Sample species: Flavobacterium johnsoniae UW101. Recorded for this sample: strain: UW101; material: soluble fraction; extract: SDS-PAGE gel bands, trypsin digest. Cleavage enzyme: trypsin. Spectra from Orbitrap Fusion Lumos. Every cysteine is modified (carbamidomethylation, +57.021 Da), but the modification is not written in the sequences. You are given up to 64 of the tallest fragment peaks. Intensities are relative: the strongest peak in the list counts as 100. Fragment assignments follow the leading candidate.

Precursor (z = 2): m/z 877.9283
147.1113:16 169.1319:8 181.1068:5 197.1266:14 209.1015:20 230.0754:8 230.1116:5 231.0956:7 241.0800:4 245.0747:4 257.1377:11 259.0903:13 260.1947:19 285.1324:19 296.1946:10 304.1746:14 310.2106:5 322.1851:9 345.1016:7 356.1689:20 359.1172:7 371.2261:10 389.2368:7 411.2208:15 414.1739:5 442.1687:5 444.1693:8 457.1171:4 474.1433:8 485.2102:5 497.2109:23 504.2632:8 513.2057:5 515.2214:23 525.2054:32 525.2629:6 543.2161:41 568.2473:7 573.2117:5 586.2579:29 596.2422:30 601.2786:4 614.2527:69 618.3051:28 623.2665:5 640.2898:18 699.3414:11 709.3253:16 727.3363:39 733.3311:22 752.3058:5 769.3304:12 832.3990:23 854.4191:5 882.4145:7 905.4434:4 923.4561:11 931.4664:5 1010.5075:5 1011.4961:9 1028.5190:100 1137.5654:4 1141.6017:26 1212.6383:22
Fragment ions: 147.11 is y(1)+; 260.19 is y(2)+; 389.24 is y(3)+; 504.26 is y(4)+; 618.31 is y(5)+; 733.33 is y(6)+; 832.40 is y(7)+; 931.47 is y(8)+; 1028.52 is y(9)+; 1141.60 is y(10)+; 1212.64 is y(11)+; 259.09 is b(2)+; 543.22 is b(4)+; 614.25 is b(5)+; 727.34 is b(6)+; 923.46 is b(8)+; 371.23 is y(3)-H2O+; 601.28 is y(5)-NH3+; 1010.51 is y(9)-H2O+; 1011.50 is y(9)-NH3+; 241.08 is b(2)-H2O+; 525.21 is b(4)-H2O+; 596.24 is b(5)-H2O+; 709.33 is b(6)-H2O+; 905.44 is b(8)-H2O+; 231.10 is a(2)+; 515.22 is a(4)+; 586.26 is a(5)+; 699.34 is a(6)+; 169.13 is int PV-CO; 181.11 is int HA-CO; 197.13 is int PV; 209.10 is int HA; 230.08 is int DN; 245.07 is int DE; 257.14 is int FH-CO; 285.13 is int FH; 296.19 is int PVV; 310.21 is int LPV; 322.19 is int HAL; 345.10 is int DND; 356.17 is int FHA; 359.12 is int NDE; 411.22 is int PVVD; 414.17 is int EFH; 444.17 is int VDND; 474.14 is int DNDE; 485.21 is int EFHA; 525.26 is int PVVDN; 640.29 is int PVVDND
Candidate peptides:
- EEFHALPVVDNDELK [near certain, 99%]
Calculated monoisotopic mass: 1753.8523 Da
Precursor error: -5.8 ppm
Share of listed intensity explained: 89%
Bonds covered: 12 of 14
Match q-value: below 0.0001
Measured neutral mass: 1753.842 Da